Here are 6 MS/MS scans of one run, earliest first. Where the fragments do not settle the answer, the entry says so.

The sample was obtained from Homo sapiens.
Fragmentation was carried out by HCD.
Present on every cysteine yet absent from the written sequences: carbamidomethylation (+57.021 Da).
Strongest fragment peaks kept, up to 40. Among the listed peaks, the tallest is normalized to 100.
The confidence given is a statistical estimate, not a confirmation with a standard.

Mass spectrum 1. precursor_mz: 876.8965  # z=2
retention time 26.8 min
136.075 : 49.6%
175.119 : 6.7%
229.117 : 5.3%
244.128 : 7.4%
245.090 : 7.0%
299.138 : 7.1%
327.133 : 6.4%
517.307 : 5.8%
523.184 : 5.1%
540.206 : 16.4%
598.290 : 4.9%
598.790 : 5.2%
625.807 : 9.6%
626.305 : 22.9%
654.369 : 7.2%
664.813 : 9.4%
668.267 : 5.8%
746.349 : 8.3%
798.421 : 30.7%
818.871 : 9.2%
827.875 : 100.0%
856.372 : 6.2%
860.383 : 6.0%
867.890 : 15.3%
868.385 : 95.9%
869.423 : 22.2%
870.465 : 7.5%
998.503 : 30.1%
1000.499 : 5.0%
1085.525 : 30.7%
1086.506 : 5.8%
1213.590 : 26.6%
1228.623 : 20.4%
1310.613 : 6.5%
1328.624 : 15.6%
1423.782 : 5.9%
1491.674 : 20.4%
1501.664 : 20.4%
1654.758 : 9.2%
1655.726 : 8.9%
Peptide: [+42.0106]-GYYNQSEAGSHTLQR - 0.99
Theoretical neutral mass: 1751.7863 Da
Precursor error: -4.5 ppm
Matched intensity: 54%
Backbone bonds with an ion: 7 of 14
Precursor neutral mass: 1751.778 Da
Assignments: 175.119 is y1; 517.307 is y4; 654.369 is y5; 798.421 is y7; 998.503 is y9; 1085.525 is y10; 1213.590 is y11; 540.206 is b4; 668.267 is b5; 598.290 is y11-H2O^2; 598.790 is y11-NH3^2; 1310.613 is y12-NH3; 818.871 is y14-NH3^2; 245.090 is b2-H2O; 523.184 is b4-NH3; 867.890 is p-H2O^2; 868.385 is p-NH3^2; 299.138 is internal YY-CO; 327.133 is internal YY; 136.075 is immonium Y

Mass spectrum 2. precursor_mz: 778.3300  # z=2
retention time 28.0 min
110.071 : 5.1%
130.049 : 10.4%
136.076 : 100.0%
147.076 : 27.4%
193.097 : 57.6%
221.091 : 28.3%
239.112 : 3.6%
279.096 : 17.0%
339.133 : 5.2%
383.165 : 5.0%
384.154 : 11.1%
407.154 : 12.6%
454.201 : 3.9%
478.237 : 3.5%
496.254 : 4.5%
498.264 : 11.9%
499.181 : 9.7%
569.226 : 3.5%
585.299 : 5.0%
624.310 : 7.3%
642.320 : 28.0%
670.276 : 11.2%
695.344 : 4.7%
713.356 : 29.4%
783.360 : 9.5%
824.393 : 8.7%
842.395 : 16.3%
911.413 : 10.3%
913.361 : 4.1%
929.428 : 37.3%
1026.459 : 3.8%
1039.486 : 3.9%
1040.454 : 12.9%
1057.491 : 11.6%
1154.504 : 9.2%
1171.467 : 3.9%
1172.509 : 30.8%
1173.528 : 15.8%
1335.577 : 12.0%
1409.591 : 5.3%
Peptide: GYYN[+0.9840]QSEAGSHTLQ - 0.45 / GYYN[+0.9840]QSEAGSHTIQ - 0.45
The sequence fits with Ile and with Leu.
Precursor neutral mass: 1554.645 Da
Assignments (first sequence): 147.076 is y1; 498.264 is y4; 585.299 is y5; 642.320 is y6; 713.356 is y7; 842.395 is y8; 929.428 is y9; 1057.491 is y10; 1172.509 is y11; 1335.577 is y12; 221.091 is b2; 384.154 is b3; 499.181 is b4; 1409.591 is b13; 130.049 is y1-NH3; 624.310 is y6-H2O; 695.344 is y7-H2O; 824.393 is y8-H2O; 911.413 is y9-H2O; 1039.486 is y10-H2O; 1040.454 is y10-NH3; 1154.504 is y11-H2O; 193.097 is a2; 239.112 is internal HT; 279.096 is internal YN[+0.9840]; 383.165 is internal GSHT; 407.154 is internal YN[+0.9840]Q; 110.071 is immonium H; 136.076 is immonium Y

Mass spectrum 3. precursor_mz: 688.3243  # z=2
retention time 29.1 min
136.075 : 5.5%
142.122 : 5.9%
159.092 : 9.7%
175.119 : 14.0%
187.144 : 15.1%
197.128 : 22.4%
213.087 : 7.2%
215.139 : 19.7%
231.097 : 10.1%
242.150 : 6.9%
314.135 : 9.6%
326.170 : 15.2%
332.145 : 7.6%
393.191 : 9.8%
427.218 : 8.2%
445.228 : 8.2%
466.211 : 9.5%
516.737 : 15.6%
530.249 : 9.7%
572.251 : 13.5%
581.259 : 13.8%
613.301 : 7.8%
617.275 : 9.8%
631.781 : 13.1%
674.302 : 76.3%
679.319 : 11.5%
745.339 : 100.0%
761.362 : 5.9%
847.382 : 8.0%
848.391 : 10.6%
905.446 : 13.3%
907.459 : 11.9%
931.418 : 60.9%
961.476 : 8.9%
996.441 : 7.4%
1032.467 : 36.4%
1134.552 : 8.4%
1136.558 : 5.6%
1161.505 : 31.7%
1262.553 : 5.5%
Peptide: LTQ[+0.9840]TWAGSHSMR - 0.99
Theoretical neutral mass: 1374.6350 Da
Precursor error: -0.7 ppm
Matched intensity: 85%
Backbone bonds with an ion: 10 of 11
Source protein: HLA class I histocompatibility antigen, A alpha chain (HLA-A, P04439)
Precursor neutral mass: 1374.634 Da
Assignments: 175.119 is y1; 393.191 is y3; 530.249 is y4; 617.275 is y5; 674.302 is y6; 745.339 is y7; 931.418 is y8; 466.211 is y8^2; 1032.467 is y9; 516.737 is y9^2; 1161.505 is y10; 581.259 is y10^2; 1262.553 is y11; 631.781 is y11^2; 215.139 is b2; 445.228 is b4; 572.251 is y10-H2O^2; 197.128 is b2-H2O; 326.170 is b3-H2O; 427.218 is b4-H2O; 613.301 is b5-H2O; 187.144 is a2; 679.319 is p-H2O^2; 213.087 is internal TQ[+0.9840]-H2O; 231.097 is internal TQ[+0.9840]; 314.135 is internal TQ[+0.9840]T-H2O; 332.145 is internal TQ[+0.9840]T; 159.092 is immonium W

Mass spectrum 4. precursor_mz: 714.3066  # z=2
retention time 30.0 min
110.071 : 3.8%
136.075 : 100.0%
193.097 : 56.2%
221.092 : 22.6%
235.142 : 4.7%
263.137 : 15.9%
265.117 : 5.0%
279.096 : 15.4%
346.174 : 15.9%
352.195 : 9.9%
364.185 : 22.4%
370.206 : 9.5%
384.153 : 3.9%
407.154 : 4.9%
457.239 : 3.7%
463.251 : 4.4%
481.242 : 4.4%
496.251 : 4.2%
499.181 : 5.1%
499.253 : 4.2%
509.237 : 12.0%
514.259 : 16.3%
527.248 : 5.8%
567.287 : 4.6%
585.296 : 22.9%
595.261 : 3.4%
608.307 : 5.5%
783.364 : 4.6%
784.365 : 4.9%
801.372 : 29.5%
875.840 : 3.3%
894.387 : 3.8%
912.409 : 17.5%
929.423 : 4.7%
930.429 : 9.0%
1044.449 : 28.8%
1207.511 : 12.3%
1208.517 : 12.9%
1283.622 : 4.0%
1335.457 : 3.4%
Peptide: GYYN[+0.9840]QSEAGSHTL - 0.50 / GYYN[+0.9840]QSEAGSHTI - 0.50
The sequence fits with Ile and with Leu.
Precursor neutral mass: 1426.599 Da
Assignments (first sequence): 370.206 is y3; 457.239 is y4; 514.259 is y5; 585.296 is y6; 801.372 is y8; 929.423 is y9; 1044.449 is y10; 1207.511 is y11; 221.092 is b2; 384.153 is b3; 499.181 is b4; 352.195 is y3-H2O; 496.251 is y5-H2O; 567.287 is y6-H2O; 783.364 is y8-H2O; 912.409 is y9-NH3; 595.261 is y11-H2O^2; 193.097 is a2; 279.096 is internal YN[+0.9840]; 407.154 is internal YN[+0.9840]Q; 110.071 is immonium H; 136.075 is immonium Y; 1208.517 is y11 isotope

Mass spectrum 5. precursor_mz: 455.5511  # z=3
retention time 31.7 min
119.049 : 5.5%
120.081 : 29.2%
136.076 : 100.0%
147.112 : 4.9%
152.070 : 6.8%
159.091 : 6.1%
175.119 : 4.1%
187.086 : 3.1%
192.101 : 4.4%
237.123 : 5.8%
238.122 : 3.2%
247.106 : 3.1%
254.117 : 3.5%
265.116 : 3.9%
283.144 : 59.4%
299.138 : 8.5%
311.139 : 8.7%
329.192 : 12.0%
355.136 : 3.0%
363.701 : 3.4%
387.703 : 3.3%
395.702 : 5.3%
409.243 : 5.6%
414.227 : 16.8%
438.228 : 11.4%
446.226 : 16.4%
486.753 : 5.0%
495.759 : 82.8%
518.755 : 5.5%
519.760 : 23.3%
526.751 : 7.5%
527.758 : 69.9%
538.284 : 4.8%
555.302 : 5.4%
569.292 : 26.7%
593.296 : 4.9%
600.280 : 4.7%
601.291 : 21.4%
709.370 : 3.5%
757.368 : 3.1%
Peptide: YFYTAM[+15.9949]SRPGR - 0.99
Theoretical neutral mass: 1363.6343 Da
Precursor error: -2.1 ppm
Matched intensity: 79%
Backbone bonds with an ion: 6 of 10
Precursor neutral mass: 1363.631 Da
Assignments: 175.119 is y1; 329.192 is y3; 395.702 is y7^2; 446.226 is y8^2; 527.758 is y9^2; 601.291 is y10^2; 311.139 is b2; 555.302 is y5-NH3; 363.701 is y7-CH4SO^2; 414.227 is y8-CH4SO^2; 495.759 is y9-CH4SO^2; 518.755 is y9-H2O^2; 569.292 is y10-CH4SO^2; 283.144 is a2; 237.123 is internal YT-CO; 247.106 is internal YT-H2O; 265.116 is internal YT; 120.081 is immonium F; 136.076 is immonium Y

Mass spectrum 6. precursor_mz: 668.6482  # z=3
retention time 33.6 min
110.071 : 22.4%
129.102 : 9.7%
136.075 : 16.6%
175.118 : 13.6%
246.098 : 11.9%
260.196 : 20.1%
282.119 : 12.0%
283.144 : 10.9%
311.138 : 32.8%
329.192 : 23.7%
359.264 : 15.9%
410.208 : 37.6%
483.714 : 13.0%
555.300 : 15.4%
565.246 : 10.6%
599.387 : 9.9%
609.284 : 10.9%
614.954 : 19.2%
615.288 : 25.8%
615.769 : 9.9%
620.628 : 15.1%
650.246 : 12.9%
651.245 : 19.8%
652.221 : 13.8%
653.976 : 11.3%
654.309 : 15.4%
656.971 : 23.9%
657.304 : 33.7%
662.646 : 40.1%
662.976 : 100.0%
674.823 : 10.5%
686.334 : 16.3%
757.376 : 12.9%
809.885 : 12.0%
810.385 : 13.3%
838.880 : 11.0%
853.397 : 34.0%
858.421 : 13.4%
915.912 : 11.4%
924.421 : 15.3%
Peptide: GSHSMRYFYTAMSRPGR - 0.90
Theoretical neutral mass: 2002.9254 Da
Precursor error: -1.3 ppm
Matched intensity: 58%
Backbone bonds with an ion: 8 of 16
Precursor neutral mass: 2002.923 Da
Assignments: 175.118 is y1; 329.192 is y3; 674.823 is y11^2; 620.628 is y15^3; 282.119 is b3; 483.714 is b8^2; 565.246 is b9^2; 615.769 is b10^2; 555.300 is y5-NH3; 686.334 is y6-NH3; 757.376 is y7-NH3; 858.421 is y8-NH3; 809.885 is y13-NH3^2; 853.397 is y14-NH3^2; 662.646 is p-H2O^3; 662.976 is p-NH3^3; 283.144 is internal YF-CO; 311.138 is internal YF; 110.071 is immonium H; 136.075 is immonium Y; 810.385 is y13-NH3^2 isotope